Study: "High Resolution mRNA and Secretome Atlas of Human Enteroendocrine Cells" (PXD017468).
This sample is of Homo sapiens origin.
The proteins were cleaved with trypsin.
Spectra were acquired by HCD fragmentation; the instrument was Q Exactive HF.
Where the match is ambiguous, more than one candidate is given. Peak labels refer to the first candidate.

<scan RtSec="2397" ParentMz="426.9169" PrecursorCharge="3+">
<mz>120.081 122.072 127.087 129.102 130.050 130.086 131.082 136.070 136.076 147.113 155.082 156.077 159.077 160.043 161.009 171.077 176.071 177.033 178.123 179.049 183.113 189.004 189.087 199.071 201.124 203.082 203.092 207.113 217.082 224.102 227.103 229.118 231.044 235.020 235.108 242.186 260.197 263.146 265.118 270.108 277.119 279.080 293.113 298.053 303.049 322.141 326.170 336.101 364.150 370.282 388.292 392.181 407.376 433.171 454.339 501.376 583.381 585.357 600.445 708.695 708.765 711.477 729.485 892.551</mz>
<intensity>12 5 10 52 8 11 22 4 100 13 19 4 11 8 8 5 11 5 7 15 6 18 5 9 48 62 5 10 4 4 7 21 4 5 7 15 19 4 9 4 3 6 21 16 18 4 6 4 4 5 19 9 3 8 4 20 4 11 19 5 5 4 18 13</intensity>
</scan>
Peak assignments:
129.10 y1-H2O
130.09 y1-NH3
136.08 immonium Y
147.11 y1
201.12 a2
229.12 b2
242.19 y2-H2O
260.20 y2
322.14 SAY internal
364.15 AYE internal
370.28 y3-H2O
388.29 y3
392.18 YEV internal
454.34 VIKL internal
501.38 y4
600.45 y5
711.48 y6-H2O
729.49 y6
892.55 y7
Proposed peptide: VESAYEVIKLK [99%]
Theoretical neutral mass: 1277.7231 Da
Precursor error: +4.5 ppm
Backbone bonds with an ion: 8 of 10
Precursor neutral mass: 1277.729 Da
Peptide ends: one end was not made by the enzyme